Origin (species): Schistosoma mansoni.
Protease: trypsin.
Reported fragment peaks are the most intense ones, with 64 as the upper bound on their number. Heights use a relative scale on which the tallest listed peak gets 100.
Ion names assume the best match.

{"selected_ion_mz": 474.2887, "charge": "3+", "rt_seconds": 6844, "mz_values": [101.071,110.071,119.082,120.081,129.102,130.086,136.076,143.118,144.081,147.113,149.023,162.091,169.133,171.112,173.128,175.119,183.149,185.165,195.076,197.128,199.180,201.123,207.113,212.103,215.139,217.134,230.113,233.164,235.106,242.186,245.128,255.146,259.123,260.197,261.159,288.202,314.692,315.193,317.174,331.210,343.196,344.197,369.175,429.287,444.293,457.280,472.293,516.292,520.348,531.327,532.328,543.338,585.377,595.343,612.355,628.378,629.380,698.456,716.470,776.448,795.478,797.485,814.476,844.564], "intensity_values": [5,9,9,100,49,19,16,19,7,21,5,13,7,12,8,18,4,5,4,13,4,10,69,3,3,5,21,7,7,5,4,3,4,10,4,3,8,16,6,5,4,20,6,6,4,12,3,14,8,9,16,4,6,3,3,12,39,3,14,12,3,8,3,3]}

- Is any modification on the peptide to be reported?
  No, there is none to report.

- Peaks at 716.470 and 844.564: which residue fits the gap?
  Gap: 128.094 | Match: lysine (K) | Residue mass: 128.095

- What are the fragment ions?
  101.071 = Q immonium, 120.081 = F immonium, 129.102 = y1-H2O, 130.086 = y1-NH3, 147.113 = y1, 207.113 = a2, 235.106 = b2, 242.186 = y2-H2O, 260.197 = y2, 343.196 = TQL internal, 344.197 = b6-H2O 2+, 457.280 = PVFI internal, 472.293 = KPVF internal, 520.348 = y4, 716.470 = y6, 844.564 = y7

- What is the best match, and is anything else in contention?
  1) SFTQLKPVFIIK - 99%

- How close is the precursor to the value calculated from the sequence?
  Theoretical m/z 474.2903; mass error -3.3 ppm.

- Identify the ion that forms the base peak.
  The ion observed at m/z 120.081 is F immonium. It represents the immonium ion of phenylalanine.